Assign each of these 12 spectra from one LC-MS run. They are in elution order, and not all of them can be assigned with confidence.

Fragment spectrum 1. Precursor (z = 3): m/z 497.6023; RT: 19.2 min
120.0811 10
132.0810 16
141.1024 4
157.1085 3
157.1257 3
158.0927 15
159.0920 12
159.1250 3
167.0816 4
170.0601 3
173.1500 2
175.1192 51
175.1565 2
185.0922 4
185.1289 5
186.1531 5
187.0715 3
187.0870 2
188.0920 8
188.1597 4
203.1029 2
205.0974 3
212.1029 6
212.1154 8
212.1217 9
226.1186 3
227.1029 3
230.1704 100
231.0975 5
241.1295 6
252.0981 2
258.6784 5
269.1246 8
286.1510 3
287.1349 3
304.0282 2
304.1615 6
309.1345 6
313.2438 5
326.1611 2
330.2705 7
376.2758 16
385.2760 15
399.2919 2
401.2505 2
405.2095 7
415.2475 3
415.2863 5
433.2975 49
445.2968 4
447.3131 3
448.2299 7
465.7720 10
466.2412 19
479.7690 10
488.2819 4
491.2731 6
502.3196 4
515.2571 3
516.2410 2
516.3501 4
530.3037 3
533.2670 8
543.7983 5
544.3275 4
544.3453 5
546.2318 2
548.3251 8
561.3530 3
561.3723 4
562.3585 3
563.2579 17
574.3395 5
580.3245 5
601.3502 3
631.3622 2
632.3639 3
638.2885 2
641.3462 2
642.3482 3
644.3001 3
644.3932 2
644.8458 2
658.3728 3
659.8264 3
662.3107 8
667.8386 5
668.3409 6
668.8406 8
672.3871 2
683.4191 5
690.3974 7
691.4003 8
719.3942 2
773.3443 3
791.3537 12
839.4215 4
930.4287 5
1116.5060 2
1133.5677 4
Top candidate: [TMT6plex]-KWREEQTER
Est. probability: 80%
Not ruled out: K[TMT6plex]WREEQTER 15%
The fragments leave the site open.
Peaks accounted for (top candidate): y1-H2O = 157.1085; y1-NH3 = 158.0927; imm(W) = 159.0920; y1 = 175.1192; tag ion = 230.1704; y2-H2O = 286.1510; y2-NH3 = 287.1349; y2 = 304.1615; a1 = 330.2705; y3 = 405.2095; b4^2 = 415.2475; b5^2 = 479.7690; y4-H2O = 515.2571; y4-NH3 = 516.2410; a2 = 516.3501; y4 = 533.2670; b6^2 = 543.7983; b2 = 544.3453; y5-H2O = 644.3001; y5 = 662.3107; b3-NH3 = 683.4191; y6-H2O = 773.3443; y6 = 791.3537; y7-NH3 = 930.4287; y8-NH3 = 1116.5060

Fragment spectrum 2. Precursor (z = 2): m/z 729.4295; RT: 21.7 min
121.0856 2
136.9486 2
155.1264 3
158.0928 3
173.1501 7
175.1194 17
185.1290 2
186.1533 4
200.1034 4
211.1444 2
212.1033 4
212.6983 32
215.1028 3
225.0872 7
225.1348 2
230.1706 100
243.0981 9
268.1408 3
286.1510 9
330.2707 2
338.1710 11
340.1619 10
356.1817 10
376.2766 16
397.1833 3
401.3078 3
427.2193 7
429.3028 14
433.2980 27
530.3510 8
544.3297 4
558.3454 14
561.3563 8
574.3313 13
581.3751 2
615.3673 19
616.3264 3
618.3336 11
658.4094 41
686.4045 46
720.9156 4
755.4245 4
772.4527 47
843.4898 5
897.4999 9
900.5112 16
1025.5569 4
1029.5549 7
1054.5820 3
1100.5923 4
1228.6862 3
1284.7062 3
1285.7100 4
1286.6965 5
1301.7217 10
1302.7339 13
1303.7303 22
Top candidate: K[TMT6plex]AEGAPNQGK[TMT6plex]
Est. probability: 95%
Not ruled out: [TMT6plex]-KAEGAPNQGK[TMT6plex] 5%
The fragments leave the site open.
Peaks accounted for (top candidate): int. PN = 212.1033; tag ion = 230.1706; a1 = 330.2707; int. PNQ = 340.1619; y1 = 376.2766; int. PNQG = 397.1833; a2 = 401.3078; b2 = 429.3028; y2 = 433.2980; a3 = 530.3510; y3-NH3 = 544.3297; b3 = 558.3454; y3 = 561.3563; b4 = 615.3673; a5 = 658.4094; b5 = 686.4045; precursor-NH3^2 = 720.9156; y5-NH3 = 755.4245; y5 = 772.4527; y6 = 843.4898; b7 = 897.4999; y7 = 900.5112; b8 = 1025.5569; y8 = 1029.5549; y9 = 1100.5923

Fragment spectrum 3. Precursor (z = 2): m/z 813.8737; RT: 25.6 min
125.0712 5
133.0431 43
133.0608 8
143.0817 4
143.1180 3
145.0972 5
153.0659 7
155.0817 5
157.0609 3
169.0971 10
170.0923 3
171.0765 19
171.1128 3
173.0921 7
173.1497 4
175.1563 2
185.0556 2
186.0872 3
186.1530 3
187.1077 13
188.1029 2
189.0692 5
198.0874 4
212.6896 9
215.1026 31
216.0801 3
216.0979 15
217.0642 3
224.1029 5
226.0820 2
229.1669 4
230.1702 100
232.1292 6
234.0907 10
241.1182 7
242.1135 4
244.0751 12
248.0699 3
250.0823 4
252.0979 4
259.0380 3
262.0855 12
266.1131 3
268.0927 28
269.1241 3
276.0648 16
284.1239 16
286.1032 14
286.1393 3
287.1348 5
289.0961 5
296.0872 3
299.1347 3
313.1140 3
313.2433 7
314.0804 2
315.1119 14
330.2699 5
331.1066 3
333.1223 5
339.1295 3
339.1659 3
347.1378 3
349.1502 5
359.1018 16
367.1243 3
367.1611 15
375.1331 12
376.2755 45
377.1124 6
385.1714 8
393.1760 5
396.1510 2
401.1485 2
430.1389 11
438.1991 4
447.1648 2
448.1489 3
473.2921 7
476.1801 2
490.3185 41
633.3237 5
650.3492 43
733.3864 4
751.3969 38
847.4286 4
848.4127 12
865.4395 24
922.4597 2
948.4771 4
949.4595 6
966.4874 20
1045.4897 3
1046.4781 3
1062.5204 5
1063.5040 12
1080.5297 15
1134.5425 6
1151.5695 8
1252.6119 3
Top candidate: VDC[Carbamidomethyl]TANTNTC[Carbamidomethyl]NK[TMT6plex]
Est. probability: 99%
Peaks accounted for: imm(C(cam)) = 133.0431; a2 = 187.1077; b2 = 215.1026; tag ion = 230.1702; int. TAN-H2O = 269.1241; int. TAN = 287.1348; int. C[Carbamidomethyl]TA-H2O = 315.1119; int. C[Carbamidomethyl]TA = 333.1223; a3 = 347.1378; int. DC[Carbamidomethyl]T-H2O = 359.1018; b3 = 375.1331; y1 = 376.2755; int. DC[Carbamidomethyl]T = 377.1124; int. C[Carbamidomethyl]TAN = 447.1648; int. DC[Carbamidomethyl]TA = 448.1489; y2-NH3 = 473.2921; b4 = 476.1801; y2 = 490.3185; y3-NH3 = 633.3237; y3 = 650.3492; y4-H2O = 733.3864; y4 = 751.3969; y5-H2O = 847.4286; y5-NH3 = 848.4127; y5 = 865.4395; y6-H2O = 948.4771; y6-NH3 = 949.4595; y6 = 966.4874; y7-H2O = 1062.5204; y7-NH3 = 1063.5040; y7 = 1080.5297; y8-NH3 = 1134.5425; y8 = 1151.5695; y9 = 1252.6119

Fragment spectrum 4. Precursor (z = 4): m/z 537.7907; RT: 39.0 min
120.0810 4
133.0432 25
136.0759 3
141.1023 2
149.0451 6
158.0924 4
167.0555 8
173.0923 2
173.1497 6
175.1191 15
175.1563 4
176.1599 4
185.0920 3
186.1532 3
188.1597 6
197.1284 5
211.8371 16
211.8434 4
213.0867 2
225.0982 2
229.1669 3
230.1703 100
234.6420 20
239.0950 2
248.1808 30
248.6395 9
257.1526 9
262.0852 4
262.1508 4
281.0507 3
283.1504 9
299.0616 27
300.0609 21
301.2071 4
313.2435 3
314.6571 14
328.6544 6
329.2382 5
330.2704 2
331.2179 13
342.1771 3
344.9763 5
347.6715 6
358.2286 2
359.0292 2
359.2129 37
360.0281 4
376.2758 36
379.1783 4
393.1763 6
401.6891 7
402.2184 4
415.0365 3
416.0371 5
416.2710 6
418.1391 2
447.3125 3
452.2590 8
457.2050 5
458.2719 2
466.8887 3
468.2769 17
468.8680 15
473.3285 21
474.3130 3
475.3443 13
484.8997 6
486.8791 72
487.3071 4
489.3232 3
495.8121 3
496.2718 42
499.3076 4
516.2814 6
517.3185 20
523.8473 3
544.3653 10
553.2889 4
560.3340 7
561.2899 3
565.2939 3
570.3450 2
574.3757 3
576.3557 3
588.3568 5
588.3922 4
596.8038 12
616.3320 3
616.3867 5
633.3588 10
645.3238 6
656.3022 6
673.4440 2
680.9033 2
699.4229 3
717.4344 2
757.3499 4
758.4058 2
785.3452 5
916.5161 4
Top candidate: [TMT6plex]-EHC[Carbamidomethyl]EQLEK[TMT6plex]C[Carbamidomethyl]VK[TMT6plex] as its M+1 isotope
Est. probability: 60%
Not ruled out: [TMT6plex]-EHC[Carbamidomethyl]EQ[Deamidated]LEK[TMT6plex]C[Carbamidomethyl]VK[TMT6plex] 30%
The 1 Da shift has two readings: isotope or deamidation.
Peaks accounted for (top candidate): imm(C(cam)) = 133.0432; tag ion = 230.1703; b2^2 = 248.6395; b3^2 = 328.6544; a1 = 331.2179; b1 = 359.2129; y1 = 376.2758; b4^2 = 393.1763; int. C[Carbamidomethyl]EQ = 418.1391; b5^2 = 457.2050; a2 = 468.2769; y2 = 475.3443; b2 = 496.2718; b3 = 656.3022; a4 = 757.3499; b4 = 785.3452

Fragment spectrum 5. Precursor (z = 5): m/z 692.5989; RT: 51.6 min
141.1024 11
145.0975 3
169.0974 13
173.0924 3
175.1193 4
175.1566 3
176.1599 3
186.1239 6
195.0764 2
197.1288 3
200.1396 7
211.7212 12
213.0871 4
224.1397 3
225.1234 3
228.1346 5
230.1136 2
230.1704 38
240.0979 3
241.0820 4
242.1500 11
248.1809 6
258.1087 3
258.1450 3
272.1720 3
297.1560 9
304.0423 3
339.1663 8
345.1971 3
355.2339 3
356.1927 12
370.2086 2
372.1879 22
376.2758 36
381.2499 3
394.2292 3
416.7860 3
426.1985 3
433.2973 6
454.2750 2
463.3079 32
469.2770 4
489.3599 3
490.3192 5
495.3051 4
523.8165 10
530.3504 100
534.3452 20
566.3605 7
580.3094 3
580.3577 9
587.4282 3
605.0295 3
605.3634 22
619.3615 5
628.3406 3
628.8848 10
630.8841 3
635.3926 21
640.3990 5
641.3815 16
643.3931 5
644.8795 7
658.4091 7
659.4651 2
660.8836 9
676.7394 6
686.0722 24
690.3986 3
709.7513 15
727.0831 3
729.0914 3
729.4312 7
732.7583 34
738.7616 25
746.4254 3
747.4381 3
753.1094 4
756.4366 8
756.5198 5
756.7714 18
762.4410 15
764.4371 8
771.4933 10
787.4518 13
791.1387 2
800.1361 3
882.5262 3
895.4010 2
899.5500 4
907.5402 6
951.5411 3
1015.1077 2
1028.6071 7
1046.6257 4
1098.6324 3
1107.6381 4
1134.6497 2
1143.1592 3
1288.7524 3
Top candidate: [TMT6plex]-K[TMT6plex]RPETK[TMT6plex]PSSDLEASALPAQETASK[TMT6plex] as its M+1 isotope
Est. probability: 95%
Peaks accounted for: int. ASA = 230.1136; tag ion = 230.1704; int. PAQ = 297.1560; y1 = 376.2758; int. PAQE = 426.1985; y2 = 463.3079; y3 = 534.3452; b1 = 587.4282; b10^3 = 605.3634; y4 = 635.3926; b12^3 = 686.0722; b13^3 = 709.7513; b14^3 = 738.7616; y5-H2O = 746.4254; b15^3 = 762.4410; y5 = 764.4371; b16^3 = 800.1361; b10^2 = 907.5402; b12^2 = 1028.6071; b14-H2O^2 = 1098.6324; b14^2 = 1107.6381; b15-NH3^2 = 1134.6497; b15^2 = 1143.1592

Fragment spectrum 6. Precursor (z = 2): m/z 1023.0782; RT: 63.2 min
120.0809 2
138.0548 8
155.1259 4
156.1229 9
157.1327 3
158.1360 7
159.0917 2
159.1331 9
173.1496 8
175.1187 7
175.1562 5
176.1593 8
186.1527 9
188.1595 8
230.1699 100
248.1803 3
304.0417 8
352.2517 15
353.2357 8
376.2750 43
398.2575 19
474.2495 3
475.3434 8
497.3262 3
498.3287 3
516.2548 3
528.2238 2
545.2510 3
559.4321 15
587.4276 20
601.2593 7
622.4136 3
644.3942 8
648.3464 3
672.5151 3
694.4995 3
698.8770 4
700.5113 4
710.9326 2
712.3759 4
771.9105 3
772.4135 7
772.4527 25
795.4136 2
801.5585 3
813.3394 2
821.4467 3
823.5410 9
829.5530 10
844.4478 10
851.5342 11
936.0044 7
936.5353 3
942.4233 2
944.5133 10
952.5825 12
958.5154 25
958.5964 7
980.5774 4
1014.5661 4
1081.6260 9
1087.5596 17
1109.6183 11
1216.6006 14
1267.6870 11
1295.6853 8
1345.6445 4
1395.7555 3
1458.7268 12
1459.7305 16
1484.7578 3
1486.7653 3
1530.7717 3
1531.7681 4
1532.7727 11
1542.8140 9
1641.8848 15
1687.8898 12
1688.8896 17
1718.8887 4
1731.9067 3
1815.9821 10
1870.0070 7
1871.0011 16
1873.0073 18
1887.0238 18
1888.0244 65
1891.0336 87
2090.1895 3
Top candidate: [TMT6plex]-K[TMT6plex]LEEEGEQFVK[TMT6plex] and a sodium ion in place of a proton (+21.982 Da), position not fixed by the fragments
Est. probability: 90%
Peaks accounted for: imm(F) = 120.0809; tag ion = 230.1699; y1 = 376.2750; y2 = 475.3434; a1 = 559.4321; b1 = 587.4276; y3 = 622.4136; b7^2 = 648.3464; a2 = 672.5151; b2 = 700.5113; b8^2 = 712.3759; a3 = 801.5585; b3 = 829.5530; y6 = 936.5353; b4 = 958.5964; precursor-NH3^2 = 1014.5661; a5 = 1081.6260; y7 = 1087.5596; b5 = 1109.6183; y8 = 1216.6006; a7 = 1267.6870; b7 = 1295.6853; y9 = 1345.6445; y10 = 1458.7268; y10 M+1 = 1459.7305

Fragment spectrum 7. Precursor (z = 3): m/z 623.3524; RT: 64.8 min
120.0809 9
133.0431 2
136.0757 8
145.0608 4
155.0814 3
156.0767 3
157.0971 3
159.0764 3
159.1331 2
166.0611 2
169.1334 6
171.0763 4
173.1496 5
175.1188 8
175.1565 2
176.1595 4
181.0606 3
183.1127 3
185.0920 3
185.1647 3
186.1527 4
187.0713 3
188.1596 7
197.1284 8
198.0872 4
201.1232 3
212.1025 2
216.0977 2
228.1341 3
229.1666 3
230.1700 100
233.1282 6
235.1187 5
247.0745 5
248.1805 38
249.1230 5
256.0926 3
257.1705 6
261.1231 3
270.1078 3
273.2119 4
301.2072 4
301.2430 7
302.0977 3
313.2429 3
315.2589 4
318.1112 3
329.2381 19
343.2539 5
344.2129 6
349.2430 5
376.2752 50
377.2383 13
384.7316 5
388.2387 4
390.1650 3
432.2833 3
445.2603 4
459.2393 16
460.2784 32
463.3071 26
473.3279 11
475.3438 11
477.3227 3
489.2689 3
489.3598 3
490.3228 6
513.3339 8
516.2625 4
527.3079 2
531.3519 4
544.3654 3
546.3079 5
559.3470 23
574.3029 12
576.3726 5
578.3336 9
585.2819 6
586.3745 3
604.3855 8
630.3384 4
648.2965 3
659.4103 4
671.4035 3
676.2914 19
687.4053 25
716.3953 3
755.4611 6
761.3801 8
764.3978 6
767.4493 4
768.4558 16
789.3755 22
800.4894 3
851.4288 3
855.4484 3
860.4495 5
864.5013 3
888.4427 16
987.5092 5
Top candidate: [TMT6plex]-NN[Deamidated]GC[Carbamidomethyl]LVVLPGTHK[TMT6plex]
Est. probability: 98%
Peaks accounted for: imm(C(cam)) = 133.0431; tag ion = 230.1700; y2^2 = 257.1705; b1 = 344.2129; y1 = 376.2752; y5^2 = 384.7316; b2 = 459.2393; y2 = 513.3339; b3 = 516.2625; a4 = 648.2965; y4 = 671.4035; b4 = 676.2914; a5 = 761.3801; y5 = 768.4558; b5 = 789.3755; a6 = 860.4495; b6 = 888.4427; b7 = 987.5092

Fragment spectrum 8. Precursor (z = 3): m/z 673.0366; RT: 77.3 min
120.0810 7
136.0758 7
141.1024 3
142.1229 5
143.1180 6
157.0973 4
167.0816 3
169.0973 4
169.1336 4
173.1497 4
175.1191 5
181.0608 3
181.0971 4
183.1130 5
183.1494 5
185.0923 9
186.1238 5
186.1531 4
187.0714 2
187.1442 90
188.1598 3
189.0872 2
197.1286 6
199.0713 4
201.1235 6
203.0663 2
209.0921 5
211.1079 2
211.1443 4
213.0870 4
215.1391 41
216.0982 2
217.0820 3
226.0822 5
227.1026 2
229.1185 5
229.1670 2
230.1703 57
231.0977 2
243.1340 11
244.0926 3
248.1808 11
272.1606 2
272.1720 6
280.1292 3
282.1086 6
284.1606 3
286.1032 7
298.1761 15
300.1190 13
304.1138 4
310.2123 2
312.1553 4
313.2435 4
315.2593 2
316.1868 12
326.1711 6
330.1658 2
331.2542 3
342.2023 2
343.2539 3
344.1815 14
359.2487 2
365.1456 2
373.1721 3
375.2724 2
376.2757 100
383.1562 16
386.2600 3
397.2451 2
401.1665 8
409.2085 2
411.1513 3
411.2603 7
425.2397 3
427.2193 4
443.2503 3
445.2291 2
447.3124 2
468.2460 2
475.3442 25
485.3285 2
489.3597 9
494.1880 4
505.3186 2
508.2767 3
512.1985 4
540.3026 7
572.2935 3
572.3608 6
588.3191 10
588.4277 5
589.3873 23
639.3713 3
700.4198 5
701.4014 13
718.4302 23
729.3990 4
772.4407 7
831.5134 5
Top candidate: TITLEVEPSDTIENVK[TMT6plex]
Est. probability: 90%
Peaks accounted for: int. PS-CO = 157.0973; int. PS-H2O = 167.0816; int. PS = 185.0923; a2 = 187.1442; int. DT-CO = 189.0872; b2-H2O = 197.1286; int. DT-H2O = 199.0713; int. EV-CO = 201.1235; int. SD = 203.0663; int. EP-H2O = 209.0921; int. EV-H2O = 211.1079; b2 = 215.1391; int. EN-CO = 216.0982; int. DT = 217.0820; int. EN-H2O = 226.0822; int. EP = 227.1026; int. EV = 229.1185; tag ion = 230.1703; int. LE = 243.1340; int. EN = 244.0926; int. PSD-H2O = 282.1086; int. SDT-H2O = 286.1032; b3-H2O = 298.1761; int. PSD = 300.1190; int. SDT = 304.1138; int. DTI-H2O = 312.1553; b3 = 316.1868; int. VEP = 326.1711; int. DTI = 330.1658; int. LEV = 342.2023; int. TLE = 344.1815; y1-NH3 = 359.2487; y1 = 376.2757; int. PSDT = 401.1665; b4-H2O = 411.2603; int. TLEV = 443.2503; y2 = 475.3442; b5-H2O = 540.3026; y3-NH3 = 572.3608; y3 = 589.3873; b6-H2O = 639.3713; y4-H2O = 700.4198; y4-NH3 = 701.4014; y4 = 718.4302; y5 = 831.5134

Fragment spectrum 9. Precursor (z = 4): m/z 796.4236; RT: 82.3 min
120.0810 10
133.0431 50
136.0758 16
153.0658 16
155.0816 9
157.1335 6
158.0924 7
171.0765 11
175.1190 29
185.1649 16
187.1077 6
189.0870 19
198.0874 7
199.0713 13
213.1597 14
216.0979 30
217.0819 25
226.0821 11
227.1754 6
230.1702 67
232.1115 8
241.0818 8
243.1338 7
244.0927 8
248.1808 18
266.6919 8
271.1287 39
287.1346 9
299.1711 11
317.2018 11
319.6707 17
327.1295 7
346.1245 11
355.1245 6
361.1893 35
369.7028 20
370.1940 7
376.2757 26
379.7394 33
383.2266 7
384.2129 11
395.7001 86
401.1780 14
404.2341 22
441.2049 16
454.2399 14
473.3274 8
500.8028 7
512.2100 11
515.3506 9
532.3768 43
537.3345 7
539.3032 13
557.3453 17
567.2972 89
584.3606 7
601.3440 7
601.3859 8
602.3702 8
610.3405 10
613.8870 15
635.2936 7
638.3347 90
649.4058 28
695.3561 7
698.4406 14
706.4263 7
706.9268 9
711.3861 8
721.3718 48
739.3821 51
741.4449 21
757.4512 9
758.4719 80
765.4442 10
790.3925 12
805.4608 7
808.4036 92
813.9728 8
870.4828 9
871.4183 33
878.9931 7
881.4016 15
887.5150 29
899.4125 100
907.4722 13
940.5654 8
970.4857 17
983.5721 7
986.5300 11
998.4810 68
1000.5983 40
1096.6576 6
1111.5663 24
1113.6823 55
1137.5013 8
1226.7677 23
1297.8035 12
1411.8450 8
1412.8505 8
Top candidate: [TMT6plex]-SSYATC[Carbamidomethyl]VLVSEENTNAIIIEPEK[TMT6plex]R as its M+1 isotope
Est. probability: 80%
Peaks accounted for: imm(C(cam)) = 133.0431; imm(Y) = 136.0758; y1-NH3 = 158.0924; y1 = 175.1190; int. VL-CO = 185.1649; int. VS = 187.1077; int. SE-CO = 189.0870; int. NT-H2O = 198.0874; int. SE-H2O = 199.0713; int. VL = 213.1597; int. NT = 216.0979; int. SE = 217.0819; int. EN-H2O = 226.0821; int. II = 227.1754; tag ion = 230.1702; int. IE = 243.1338; int. EN = 244.0927; y2^2 = 266.6919; int. TNA = 287.1346; int. NAI = 299.1711; b1 = 317.2018; int. SEE = 346.1245; y4^2 = 379.7394; int. NTNA = 401.1780; b2 = 404.2341; y6^2 = 500.8028; y2-NH3 = 515.3506; y2 = 532.3768; a3 = 539.3032; y7^2 = 557.3453; b3 = 567.2972; int. PEK[TMT6plex] = 584.3606; a4 = 610.3405; y8^2 = 613.8870; b4 = 638.3347; y9^2 = 649.4058; y10^2 = 706.4263; y10^2 M+1 = 706.9268; a5 = 711.3861; b5-H2O = 721.3718; b5 = 739.3821; y4-NH3 = 741.4449; y4 = 758.4719; y12-NH3^2 = 805.4608; y12^2 = 813.9728; y5-NH3 = 870.4828; a6 = 871.4183; b6-H2O = 881.4016; y5 = 887.5150; b6 = 899.4125; a7 = 970.4857; y6-NH3 = 983.5721; y15^2 = 986.5300; b7 = 998.4810; y6 = 1000.5983; y7-NH3 = 1096.6576; b8 = 1111.5663; y7 = 1113.6823; y8 = 1226.7677; y9 = 1297.8035; y10 = 1411.8450; y10 M+1 = 1412.8505

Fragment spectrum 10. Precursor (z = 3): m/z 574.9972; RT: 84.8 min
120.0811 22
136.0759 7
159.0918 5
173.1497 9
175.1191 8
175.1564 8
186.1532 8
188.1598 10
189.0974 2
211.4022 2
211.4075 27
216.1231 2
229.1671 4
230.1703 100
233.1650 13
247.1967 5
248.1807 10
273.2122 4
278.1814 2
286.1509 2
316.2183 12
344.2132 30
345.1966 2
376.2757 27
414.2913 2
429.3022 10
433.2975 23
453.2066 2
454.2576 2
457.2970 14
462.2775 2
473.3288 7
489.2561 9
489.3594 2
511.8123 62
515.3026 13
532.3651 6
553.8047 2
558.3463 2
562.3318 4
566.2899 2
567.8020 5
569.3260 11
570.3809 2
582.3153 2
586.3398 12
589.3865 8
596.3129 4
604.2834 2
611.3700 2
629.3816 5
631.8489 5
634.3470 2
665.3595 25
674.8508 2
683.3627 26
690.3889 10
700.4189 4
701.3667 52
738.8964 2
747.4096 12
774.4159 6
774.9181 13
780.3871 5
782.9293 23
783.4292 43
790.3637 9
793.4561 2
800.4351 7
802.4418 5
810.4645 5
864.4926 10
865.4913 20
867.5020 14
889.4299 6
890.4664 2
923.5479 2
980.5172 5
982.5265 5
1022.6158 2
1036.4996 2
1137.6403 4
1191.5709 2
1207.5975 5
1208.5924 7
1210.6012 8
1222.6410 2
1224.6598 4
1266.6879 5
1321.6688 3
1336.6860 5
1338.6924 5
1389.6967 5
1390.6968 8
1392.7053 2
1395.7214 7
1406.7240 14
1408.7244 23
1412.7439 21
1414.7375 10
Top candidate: unidentified

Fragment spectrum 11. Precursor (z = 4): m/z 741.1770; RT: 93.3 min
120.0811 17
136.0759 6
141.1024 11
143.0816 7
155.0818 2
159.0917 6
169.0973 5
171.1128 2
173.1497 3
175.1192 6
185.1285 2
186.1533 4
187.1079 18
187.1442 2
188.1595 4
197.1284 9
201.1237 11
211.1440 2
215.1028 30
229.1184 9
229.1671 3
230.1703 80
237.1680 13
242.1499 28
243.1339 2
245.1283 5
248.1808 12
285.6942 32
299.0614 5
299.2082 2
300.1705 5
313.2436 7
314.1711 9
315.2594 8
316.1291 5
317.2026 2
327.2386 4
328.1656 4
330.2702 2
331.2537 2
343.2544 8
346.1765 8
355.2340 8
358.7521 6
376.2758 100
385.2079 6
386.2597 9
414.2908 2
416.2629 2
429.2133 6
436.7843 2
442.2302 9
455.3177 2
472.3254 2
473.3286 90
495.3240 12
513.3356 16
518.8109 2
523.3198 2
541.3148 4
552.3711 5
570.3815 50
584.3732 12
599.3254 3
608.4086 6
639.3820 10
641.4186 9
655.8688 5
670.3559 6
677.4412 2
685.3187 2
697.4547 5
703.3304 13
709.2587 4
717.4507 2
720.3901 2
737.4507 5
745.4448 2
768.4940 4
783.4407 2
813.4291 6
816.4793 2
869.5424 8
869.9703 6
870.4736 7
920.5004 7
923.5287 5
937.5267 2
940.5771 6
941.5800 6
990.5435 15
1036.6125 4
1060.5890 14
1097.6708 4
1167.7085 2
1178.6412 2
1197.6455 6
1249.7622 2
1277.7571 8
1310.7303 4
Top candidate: AAVLWELHK[TMT6plex]PFTIEDIEVAPPK[TMT6plex]
Est. probability: 99%
Peaks accounted for: imm(F) = 120.0811; int. AP-CO = 141.1024; b2 = 143.0816; imm(W) = 159.0917; int. AP = 169.0973; int. AV = 171.1128; int. DI-CO = 201.1237; int. DI = 229.1184; tag ion = 230.1703; y2^2 = 237.1680; b3 = 242.1499; int. EL = 243.1339; int. PF = 245.1283; y3^2 = 285.6942; int. LW = 300.1705; int. WE = 316.1291; a4 = 327.2386; int. PFT-H2O = 328.1656; int. PFT = 346.1765; b4 = 355.2340; y1 = 376.2758; int. LWE = 429.2133; y2-H2O = 455.3177; y2 = 473.3286; int. HK[TMT6plex] = 495.3240; b5 = 541.3148; y3-H2O = 552.3711; y3 = 570.3815; int. LHK[TMT6plex] = 608.4086; b9^2 = 639.3820; y4 = 641.4186; b6 = 670.3559; int. PFTIED = 703.3304; int. ELHK[TMT6plex] = 737.4507; b7 = 783.4407; b8 = 920.5004; b15^2 = 990.5435; a9 = 1249.7622; b9 = 1277.7571

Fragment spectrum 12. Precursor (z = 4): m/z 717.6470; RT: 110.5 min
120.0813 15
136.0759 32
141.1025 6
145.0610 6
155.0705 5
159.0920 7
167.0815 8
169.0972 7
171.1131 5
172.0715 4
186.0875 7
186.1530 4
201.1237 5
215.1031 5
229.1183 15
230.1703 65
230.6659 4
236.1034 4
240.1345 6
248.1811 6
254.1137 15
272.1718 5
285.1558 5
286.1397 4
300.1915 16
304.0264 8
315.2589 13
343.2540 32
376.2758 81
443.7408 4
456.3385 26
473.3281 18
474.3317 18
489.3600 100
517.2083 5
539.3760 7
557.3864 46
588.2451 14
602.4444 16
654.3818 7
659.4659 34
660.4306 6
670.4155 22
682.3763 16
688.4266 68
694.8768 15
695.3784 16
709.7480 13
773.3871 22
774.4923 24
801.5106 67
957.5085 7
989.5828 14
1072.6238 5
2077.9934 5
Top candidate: [TMT6plex]-IITMLPSSMNAVEVYSGAN[Deamidated]GILK[TMT6plex]
Est. probability: 90%
Peaks accounted for: imm(Y) = 136.0759; int. SG = 145.0610; int. AV = 171.1131; int. NA = 186.0875; int. VE-CO = 201.1237; int. VE = 229.1183; tag ion = 230.1703; int. NAV = 285.1558; int. N[Deamidated]GI = 286.1397; a1 = 315.2589; b1 = 343.2540; y1 = 376.2758; b2 = 456.3385; y2 = 489.3600; int. PSSMN = 517.2083; b3-H2O = 539.3760; b3 = 557.3864; int. PSSMNA = 588.2451; y3 = 602.4444; y4 = 659.4659; a4 = 660.4306; b4-H2O = 670.4155; b4 = 688.4266; y5 = 774.4923; b5 = 801.5106; y8 = 989.5828; b8 = 1072.6238

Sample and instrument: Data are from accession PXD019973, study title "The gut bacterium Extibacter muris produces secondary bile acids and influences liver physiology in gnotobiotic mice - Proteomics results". Taxonomy: Mus musculus. For digestion, trypsin was used. Instrument | Q Exactive HF.